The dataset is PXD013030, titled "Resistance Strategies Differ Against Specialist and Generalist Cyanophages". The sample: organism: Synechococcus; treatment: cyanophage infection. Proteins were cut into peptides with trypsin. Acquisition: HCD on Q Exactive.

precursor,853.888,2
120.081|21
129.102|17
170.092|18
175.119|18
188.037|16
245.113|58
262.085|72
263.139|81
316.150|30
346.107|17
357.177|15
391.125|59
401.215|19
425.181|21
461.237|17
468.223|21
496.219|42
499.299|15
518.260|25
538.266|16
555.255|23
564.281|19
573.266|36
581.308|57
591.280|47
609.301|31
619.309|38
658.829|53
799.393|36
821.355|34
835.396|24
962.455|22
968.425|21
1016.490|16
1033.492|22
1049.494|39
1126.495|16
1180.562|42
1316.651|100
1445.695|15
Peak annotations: y11+ at 1049.49 | y14+ at 1316.65 | y14++ at 658.83 | y15+ at 1445.70 | b2+ at 262.09 | b3+ at 391.13 | y1-H2O+ at 129.10
Sequence: (cam)-GM(ox)EPGIDEAMTAAAAAK
Estimated probability: 40%
Measured neutral mass: 1705.761 Da